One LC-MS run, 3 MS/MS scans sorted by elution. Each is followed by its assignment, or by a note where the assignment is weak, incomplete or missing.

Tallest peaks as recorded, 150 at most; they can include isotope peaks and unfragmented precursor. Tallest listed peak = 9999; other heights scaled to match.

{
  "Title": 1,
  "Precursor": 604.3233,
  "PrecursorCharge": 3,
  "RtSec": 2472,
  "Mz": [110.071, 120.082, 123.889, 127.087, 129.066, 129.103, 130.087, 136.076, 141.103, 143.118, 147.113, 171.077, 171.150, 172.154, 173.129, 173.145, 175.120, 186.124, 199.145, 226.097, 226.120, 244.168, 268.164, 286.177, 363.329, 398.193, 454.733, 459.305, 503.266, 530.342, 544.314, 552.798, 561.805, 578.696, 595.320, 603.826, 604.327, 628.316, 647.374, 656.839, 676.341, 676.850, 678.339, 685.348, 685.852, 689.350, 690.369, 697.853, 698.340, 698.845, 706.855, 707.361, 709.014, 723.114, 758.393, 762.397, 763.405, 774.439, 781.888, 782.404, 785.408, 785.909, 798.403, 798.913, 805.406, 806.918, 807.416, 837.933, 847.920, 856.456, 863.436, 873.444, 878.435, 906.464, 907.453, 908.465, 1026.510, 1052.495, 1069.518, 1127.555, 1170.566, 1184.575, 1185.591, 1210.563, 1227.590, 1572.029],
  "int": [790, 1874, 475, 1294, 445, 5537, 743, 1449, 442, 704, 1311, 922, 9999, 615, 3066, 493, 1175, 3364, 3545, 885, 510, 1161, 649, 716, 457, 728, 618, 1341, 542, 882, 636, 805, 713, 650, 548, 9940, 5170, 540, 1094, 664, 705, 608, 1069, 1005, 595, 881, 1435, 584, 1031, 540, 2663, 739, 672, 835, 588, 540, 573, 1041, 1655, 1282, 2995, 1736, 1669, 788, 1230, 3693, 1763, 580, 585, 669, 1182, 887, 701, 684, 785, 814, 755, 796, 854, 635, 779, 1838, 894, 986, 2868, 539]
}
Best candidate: VVSIGKGTYTDC(+57.02)AIK(+43.01)R
Estimated probability: 80%
Other candidates: another sequence or form (20%)
Annotated peaks: {"136.076": "Imm-Y", "171.150": "a2", "172.154": "a2 iso1", "175.120": "y1", "186.124": "internal GK", "199.145": "b2", "268.164": "b3-H2O", "286.177": "b3", "459.305": "y3", "530.342": "y4", "604.327": "parent^3", "678.339": "y11^2", "690.369": "y5", "697.853": "y12-H2O^2", "698.340": "y12-NH3^2", "698.845": "y12-NH3^2 iso1", "706.855": "y12^2", "707.361": "y12^2 iso1", "763.405": "y13^2", "798.403": "y14-NH3^2", "805.406": "y6", "806.918": "y14^2", "807.416": "y14^2 iso1", "847.920": "y15-NH3^2", "856.456": "y15^2", "906.464": "y7", "1052.495": "y8-NH3", "1069.518": "y8", "1170.566": "y9", "1210.563": "y10-NH3", "1227.590": "y10"}

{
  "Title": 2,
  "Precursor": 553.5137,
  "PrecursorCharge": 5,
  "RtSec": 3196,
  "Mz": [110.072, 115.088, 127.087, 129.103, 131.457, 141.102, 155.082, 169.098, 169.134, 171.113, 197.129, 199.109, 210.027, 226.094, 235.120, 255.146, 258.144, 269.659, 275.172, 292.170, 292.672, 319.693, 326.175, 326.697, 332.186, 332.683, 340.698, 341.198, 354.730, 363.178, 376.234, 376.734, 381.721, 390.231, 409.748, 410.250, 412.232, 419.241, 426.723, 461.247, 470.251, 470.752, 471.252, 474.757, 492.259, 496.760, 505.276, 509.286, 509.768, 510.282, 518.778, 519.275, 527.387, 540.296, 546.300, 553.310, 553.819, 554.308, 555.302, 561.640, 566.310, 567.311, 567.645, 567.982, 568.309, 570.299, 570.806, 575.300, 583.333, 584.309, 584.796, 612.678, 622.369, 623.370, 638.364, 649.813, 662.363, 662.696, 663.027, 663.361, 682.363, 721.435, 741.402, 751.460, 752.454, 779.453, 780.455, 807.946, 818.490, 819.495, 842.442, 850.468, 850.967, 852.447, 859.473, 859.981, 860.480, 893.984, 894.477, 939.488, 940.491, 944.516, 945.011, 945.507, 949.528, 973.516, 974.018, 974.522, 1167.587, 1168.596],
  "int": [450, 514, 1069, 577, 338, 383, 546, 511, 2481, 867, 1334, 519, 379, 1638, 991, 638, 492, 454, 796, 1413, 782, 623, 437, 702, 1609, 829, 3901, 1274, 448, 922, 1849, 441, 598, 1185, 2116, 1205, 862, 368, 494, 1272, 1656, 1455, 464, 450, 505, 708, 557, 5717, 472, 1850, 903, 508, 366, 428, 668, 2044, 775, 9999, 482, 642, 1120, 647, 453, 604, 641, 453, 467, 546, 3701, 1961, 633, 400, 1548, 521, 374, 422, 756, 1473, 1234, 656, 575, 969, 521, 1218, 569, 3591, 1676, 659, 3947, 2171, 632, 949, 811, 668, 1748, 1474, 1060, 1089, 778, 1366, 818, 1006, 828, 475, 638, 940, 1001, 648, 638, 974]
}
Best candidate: (+43.01)-SKRPAPVPTATPRIDSPMPVIPHQK
Estimated probability: 55%
Other candidates: SK(+43.01)RPAPVPTATPRIDSPMPVIPHQK (35%)
These differ only in where the modification sits.
Annotated peaks (top candidate): {"110.072": "Imm-H", "129.103": "y1-H2O", "141.102": "internal PA-CO", "169.098": "internal PA", "169.134": "internal PV-CO", "171.113": "internal PT-CO", "197.129": "internal PV", "199.109": "internal PT", "235.120": "internal PH", "255.146": "y4^2", "258.144": "y2-NH3", "275.172": "y2", "292.170": "b5^2", "292.672": "b5^2 iso1", "332.186": "b6-NH3^2", "340.698": "b6^2", "341.198": "b6^2 iso1", "363.178": "internal PHQ", "381.721": "b7-NH3^2", "390.231": "b7^2", "409.748": "y7^2", "410.250": "y7^2 iso1", "412.232": "y3", "492.259": "y4-NH3", "509.286": "y4", "566.310": "b5-NH3", "567.311": "internal PVPTAT", "583.333": "b5", "622.369": "y5", "623.370": "y5 iso1", "662.363": "y18^3", "662.696": "y18^3 iso1", "663.027": "y18^3 iso2", "663.361": "y18^3 iso3", "721.435": "y6", "751.460": "a7", "779.453": "b7", "780.455": "b7 iso1", "807.946": "y14^2", "818.490": "y7", "819.495": "y7 iso1", "850.468": "b16-H2O^2", "850.967": "b16-H2O^2 iso1", "859.473": "b16^2", "859.981": "b16^2 iso1", "860.480": "b16^2 iso2", "893.984": "y16^2", "944.516": "y17^2", "945.011": "y17^2 iso1", "945.507": "y17^2 iso2", "949.528": "y8", "973.516": "b18^2", "974.018": "b18^2 iso1", "974.522": "b18^2 iso2"}

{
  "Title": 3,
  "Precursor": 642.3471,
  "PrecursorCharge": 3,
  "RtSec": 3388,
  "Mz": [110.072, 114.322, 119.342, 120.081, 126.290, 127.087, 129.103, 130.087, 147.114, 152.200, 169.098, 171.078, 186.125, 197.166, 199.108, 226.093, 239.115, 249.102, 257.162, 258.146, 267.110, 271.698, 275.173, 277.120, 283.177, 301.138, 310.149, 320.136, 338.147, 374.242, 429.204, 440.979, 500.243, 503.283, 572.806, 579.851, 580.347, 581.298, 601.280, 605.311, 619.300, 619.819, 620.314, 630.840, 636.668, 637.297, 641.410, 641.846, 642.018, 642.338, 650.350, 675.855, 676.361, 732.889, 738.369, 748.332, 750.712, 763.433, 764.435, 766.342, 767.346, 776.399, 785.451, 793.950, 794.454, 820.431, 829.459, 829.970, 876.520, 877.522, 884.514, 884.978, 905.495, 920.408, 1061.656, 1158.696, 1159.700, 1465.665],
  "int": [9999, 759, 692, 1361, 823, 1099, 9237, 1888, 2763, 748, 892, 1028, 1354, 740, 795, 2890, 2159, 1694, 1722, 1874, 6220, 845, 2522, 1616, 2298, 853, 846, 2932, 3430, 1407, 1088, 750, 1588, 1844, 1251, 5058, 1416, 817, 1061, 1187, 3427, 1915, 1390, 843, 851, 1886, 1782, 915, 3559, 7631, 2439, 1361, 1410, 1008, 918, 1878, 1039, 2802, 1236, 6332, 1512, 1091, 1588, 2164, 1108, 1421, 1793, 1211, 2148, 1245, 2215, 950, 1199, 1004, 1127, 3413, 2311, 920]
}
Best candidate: HEAPTTEPGKLLFEVQK with an M+1 precursor
Estimated probability: 99%
Annotated peaks: {"110.072": "Imm-H", "120.081": "Imm-F", "129.103": "y1-H2O", "130.087": "y1-NH3", "147.114": "y1", "169.098": "internal AP", "186.125": "internal GK", "199.108": "internal PT", "239.115": "a2", "249.102": "b2-H2O", "257.162": "y2-H2O", "258.146": "y2-NH3", "267.110": "b2", "275.173": "y2", "277.120": "internal FE", "283.177": "internal PGK", "310.149": "a3", "320.136": "b3-H2O", "338.147": "b3", "374.242": "y3", "503.283": "y4", "579.851": "y10^2", "581.298": "b11^2", "637.297": "b6", "642.018": "parent^3", "650.350": "y5", "748.332": "b7-H2O", "763.433": "y6", "764.435": "y6 iso1", "766.342": "b7", "767.346": "b7 iso1", "793.950": "y14^2", "794.454": "y14^2 iso1", "829.459": "y15^2", "876.520": "y7", "877.522": "y7 iso1", "884.978": "y16-H2O^2", "920.408": "b9", "1061.656": "y9", "1158.696": "y10", "1159.700": "y10 iso1"}

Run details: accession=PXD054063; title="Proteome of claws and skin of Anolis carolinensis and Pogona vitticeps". Species in the dataset: Anolis carolinensis and Pogona vitticeps. Conditions of this sample: material: back skin. For digestion, trypsin was used. The instrument was Orbitrap Exploris 480, and the fragmentation method was HCD.